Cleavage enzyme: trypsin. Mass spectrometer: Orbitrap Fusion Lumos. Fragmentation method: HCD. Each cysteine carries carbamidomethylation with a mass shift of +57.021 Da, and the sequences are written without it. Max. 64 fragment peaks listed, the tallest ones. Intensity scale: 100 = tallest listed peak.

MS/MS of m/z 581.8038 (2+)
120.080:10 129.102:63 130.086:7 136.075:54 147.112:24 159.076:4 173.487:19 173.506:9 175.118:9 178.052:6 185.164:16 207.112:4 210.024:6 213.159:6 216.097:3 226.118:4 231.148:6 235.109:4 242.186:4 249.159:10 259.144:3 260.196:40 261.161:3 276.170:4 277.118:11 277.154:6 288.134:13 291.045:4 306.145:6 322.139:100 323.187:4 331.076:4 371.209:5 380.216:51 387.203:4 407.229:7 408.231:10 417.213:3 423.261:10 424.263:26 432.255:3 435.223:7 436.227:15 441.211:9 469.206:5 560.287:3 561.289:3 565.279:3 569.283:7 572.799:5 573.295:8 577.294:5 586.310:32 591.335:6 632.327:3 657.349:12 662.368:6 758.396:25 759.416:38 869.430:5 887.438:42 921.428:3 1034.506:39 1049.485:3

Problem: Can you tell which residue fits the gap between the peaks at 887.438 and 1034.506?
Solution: For a gap of 147.068, the match is phenylalanine (F), with residue mass 147.068.

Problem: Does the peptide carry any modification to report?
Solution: No modification to report.

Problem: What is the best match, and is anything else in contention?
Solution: KFETAPGAWR
Chance of being right: 0.99

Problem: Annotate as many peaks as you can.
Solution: 175.118 y1, 586.310 y5, 657.349 y6, 758.396 y7, 887.438 y8, 1034.506 y9, 276.170 b2, 577.294 b5, 569.283 y5-NH3, 869.430 y8-H2O, 435.223 y8-H2O^2, 259.144 b2-NH3, 387.203 b3-H2O, 572.799 precursor-H2O^2, 573.295 precursor-NH3^2, 226.118 APG internal, 120.080 imm F

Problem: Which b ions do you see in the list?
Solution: b2 and b5.